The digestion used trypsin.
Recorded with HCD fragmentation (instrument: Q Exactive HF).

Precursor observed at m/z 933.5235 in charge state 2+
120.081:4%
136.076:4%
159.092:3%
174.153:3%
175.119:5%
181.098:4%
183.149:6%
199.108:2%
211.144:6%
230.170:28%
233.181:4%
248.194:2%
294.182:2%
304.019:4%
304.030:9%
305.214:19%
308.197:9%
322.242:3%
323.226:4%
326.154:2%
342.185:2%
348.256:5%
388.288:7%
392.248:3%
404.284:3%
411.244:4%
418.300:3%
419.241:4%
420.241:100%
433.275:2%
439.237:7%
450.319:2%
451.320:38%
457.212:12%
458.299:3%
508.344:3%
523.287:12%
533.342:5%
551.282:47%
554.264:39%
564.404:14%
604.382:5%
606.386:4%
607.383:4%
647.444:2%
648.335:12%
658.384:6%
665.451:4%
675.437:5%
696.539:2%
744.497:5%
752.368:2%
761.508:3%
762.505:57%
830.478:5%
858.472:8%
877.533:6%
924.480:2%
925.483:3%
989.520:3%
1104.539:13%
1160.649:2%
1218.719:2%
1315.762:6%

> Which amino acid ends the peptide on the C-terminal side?
It is lysine (K).

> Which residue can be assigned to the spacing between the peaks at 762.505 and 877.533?
The gap is 115.028, which matches aspartate (D), residue mass 115.027.

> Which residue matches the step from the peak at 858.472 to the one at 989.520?
The gap comes to 131.048. The residue that fits is methionine (M), residue mass 131.040.

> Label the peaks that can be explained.
420.241 b1, 762.505 y4, 551.282 b2, 554.264 int(PPLMD), 451.320 y1, 305.214 whole tag, 564.404 y2, 1104.539 b7, 523.287 a2, 648.335 b3, 457.212 int(PLMD), 308.197 int(PPL), 858.472 b5, 439.237 int(MPPL), 877.533 y5, 658.384 y9 2+, 211.144 int(PL), 1315.762 y9, 183.149 int(PL-CO), 744.497 y4-H2O, 830.478 a5, 665.451 y3, 181.098 int(PT-H2O), 989.520 b6, 392.248 a1, 1218.719 y8, 326.154 int(MPP), 342.185 int(PLM), 199.108 int(PT), 647.444 y3-H2O

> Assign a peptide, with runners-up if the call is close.
[TMTpro]-DMPPLMDPTLK[TMTpro], 0.99